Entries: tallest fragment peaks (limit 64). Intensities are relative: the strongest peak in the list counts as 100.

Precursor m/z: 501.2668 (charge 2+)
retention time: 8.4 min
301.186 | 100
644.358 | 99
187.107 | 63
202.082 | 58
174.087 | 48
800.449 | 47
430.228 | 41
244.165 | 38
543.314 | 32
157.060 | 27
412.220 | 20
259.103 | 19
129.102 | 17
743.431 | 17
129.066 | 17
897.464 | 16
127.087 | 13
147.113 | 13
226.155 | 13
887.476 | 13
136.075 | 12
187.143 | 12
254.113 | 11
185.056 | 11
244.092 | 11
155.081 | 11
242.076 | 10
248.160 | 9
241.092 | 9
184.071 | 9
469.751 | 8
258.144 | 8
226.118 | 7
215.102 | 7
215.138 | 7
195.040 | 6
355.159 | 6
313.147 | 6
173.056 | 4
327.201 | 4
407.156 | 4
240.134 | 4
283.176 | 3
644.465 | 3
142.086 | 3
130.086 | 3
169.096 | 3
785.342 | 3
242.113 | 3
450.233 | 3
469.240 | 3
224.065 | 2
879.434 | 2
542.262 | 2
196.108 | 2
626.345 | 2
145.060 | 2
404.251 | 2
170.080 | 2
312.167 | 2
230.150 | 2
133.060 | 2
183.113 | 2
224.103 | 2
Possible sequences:
#1 NSGVTLEGPK (confidence 0.99)
Modifications: none
Theoretical neutral mass: 1000.5189 Da
Precursor error: +0.1 ppm
Intensity explained: 72%
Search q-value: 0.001
Observed mass: 1000.519 Da
Residues whose order the peaks leave open: none
Peak annotations:
147.113	y1
244.165	y2
301.186	y3
430.228	y4
543.314	y5
644.358	y6
743.431	y7
800.449	y8
887.476	y9
202.082	b2
259.103	b3
129.102	y1-H2O
130.086	y1-NH3
226.155	y2-H2O
283.176	y3-H2O
412.220	y4-H2O
626.345	y6-H2O
184.071	b2-H2O
185.056	b2-NH3
241.092	b3-H2O
242.076	b3-NH3
174.087	a2
127.087	GP-CO internal
145.060	SG internal
155.081	GP internal
187.143	TL-CO internal
215.138	TL internal
240.134	GVT-H2O internal
258.144	GVT internal

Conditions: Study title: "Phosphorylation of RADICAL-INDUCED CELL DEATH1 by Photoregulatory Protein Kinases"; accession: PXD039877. The sample under study is from Arabidopsis thaliana. Conditions of this sample: material: recombinant GST-RCD1 protein; treatment: in vitro kinase assay with GST-PPK1; extract: TiO2 phosphopeptide enrichment. The proteins underwent trypsin digestion. Fragmentation was carried out by HCD, with Q Exactive HF as the instrument.